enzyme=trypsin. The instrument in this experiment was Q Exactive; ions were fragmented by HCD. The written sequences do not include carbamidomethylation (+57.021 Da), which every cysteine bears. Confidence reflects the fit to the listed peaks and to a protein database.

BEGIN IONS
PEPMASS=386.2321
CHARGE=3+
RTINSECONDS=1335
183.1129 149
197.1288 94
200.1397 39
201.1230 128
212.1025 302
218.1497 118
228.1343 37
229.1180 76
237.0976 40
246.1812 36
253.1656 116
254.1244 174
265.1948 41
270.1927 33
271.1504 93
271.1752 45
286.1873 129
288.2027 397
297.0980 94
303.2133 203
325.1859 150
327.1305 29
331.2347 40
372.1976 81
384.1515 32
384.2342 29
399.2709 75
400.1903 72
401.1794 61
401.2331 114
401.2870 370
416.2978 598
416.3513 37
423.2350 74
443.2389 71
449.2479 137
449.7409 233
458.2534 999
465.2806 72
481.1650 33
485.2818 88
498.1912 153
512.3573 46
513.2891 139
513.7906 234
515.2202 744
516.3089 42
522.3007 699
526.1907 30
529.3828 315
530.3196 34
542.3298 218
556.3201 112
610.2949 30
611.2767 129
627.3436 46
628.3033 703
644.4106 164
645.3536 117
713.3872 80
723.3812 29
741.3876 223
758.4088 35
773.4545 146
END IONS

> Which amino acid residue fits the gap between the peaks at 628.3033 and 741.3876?
Observed 113.0843, residue mass 113.0841, matched to leucine or isoleucine (L/I).

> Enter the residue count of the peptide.
Length: 9 residues.

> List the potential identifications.
LNREDLLRK (prob. 99%)

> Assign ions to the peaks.
a2 200.14 | b2 228.13 | y4 2+ 265.19 | y2-NH3 286.19 | y2 303.21 | b3 384.23 | y3-NH3 399.27 | int RED 401.18 | y3 416.30 | y7 2+ 465.28 | y4-NH3 512.36 | y8-NH3 2+ 513.79 | int NRED 515.22 | y8 2+ 522.30 | y4 529.38 | b5-H2O 610.29 | b5-NH3 611.28 | b5 628.30 | y5 644.41 | b6-H2O 723.38 | b6 741.39 | y6 773.45